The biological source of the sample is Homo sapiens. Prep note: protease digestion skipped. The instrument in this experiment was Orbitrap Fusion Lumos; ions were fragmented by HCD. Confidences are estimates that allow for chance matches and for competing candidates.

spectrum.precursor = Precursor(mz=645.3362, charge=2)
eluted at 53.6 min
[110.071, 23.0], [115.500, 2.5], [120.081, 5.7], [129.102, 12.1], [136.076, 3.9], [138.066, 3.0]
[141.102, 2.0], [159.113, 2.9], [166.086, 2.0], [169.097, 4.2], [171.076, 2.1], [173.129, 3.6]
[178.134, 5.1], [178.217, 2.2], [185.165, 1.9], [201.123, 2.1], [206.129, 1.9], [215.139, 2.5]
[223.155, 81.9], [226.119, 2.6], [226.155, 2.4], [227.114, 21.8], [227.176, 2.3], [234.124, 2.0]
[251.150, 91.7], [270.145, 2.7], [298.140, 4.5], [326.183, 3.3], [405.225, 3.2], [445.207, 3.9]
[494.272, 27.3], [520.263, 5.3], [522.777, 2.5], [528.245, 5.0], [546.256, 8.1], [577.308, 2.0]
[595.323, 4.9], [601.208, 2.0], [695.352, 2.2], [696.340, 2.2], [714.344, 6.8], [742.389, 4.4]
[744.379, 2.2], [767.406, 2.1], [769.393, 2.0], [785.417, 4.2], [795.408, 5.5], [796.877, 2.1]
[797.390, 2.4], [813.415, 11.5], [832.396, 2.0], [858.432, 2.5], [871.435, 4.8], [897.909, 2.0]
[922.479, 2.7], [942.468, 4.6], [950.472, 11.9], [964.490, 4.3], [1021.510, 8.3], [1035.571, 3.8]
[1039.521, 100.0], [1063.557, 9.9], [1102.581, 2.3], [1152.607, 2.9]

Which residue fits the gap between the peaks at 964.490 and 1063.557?
The residue mass of valine (V) is 99.068, which matches the gap of 99.067.

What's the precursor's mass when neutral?
1288.658 Da, calculated as (m/z − 1.00728) × 2.

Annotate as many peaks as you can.
227.11 → y2 +HA
326.18 → y3 +V
494.27 → y5 +PA
595.32 → y6 +T
742.39 → y7 +F
871.44 → y8 +E
942.47 → y9 +A
1039.52 → y10 +P
520.26 → y10^2+
1152.61 → y11 +L
251.15 → b2 +HL
695.35 → b6
964.49 → b9 +TPA
1063.56 → b10 +V
577.31 → y6-H2O
1021.51 → y10-H2O
223.16 → a2
141.10 → int. PA-CO
169.10 → int. PA
270.15 → int. TPA
298.14 → int. PAE
405.23 → int. PAVH
445.21 → int. PAEF
546.26 → int. PAEFT
110.07 → immonium H
120.08 → immonium F

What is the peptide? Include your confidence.
HLPAEFTPAVHA
How sure: 0.99

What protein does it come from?
Hemoglobin subunit alpha (HBA1, P69905), residues 113 to 124.

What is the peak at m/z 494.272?
The peak at m/z 494.272 is y5: the last 5 residues (PAVHA), charge 1+.